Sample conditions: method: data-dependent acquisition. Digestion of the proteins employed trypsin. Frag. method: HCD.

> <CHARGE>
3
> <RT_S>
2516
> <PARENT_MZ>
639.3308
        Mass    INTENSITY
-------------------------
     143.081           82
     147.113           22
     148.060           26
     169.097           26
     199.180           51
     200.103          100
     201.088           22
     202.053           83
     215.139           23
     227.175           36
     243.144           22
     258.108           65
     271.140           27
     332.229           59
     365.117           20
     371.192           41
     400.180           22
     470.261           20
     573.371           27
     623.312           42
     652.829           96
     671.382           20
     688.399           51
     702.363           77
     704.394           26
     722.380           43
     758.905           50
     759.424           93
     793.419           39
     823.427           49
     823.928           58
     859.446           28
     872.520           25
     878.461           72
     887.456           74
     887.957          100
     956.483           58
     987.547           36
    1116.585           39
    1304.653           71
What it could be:
  AAGAELVGMEDLADQIK[Carbamidomethyl]K (high)
Chemical formula: C81H138N22O29S
Calculated mass: 1914.9721 Da
Precursor error: -0.8 ppm
Explained intensity: 63%
Cleavages seen: 13 of 17
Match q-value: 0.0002
Neutral mass: 1914.971 Da
Stretches of unproven order: G8-M9, L12-A13, Q15-I16
Fragment ions: 147.113 [y1]; 332.229 [y2]; 573.371 [y4]; 688.399 [y5]; 872.520 [y7]; 987.547 [y8]; 1116.585 [y9]; 1304.653 [y11]; 652.829 [y11^2]; 702.363 [y12^2]; 758.905 [y13^2]; 823.427 [y14^2]; 887.456 [y16^2]; 143.081 [b2]; 200.103 [b3]; 271.140 [b4]; 400.180 [b5]; 243.144 [a4]; 201.088 [internal AE]; 258.108 [internal GAE]; 371.192 [internal GAEL]; 823.928 [y14^2+i]; 887.957 [y16^2+i]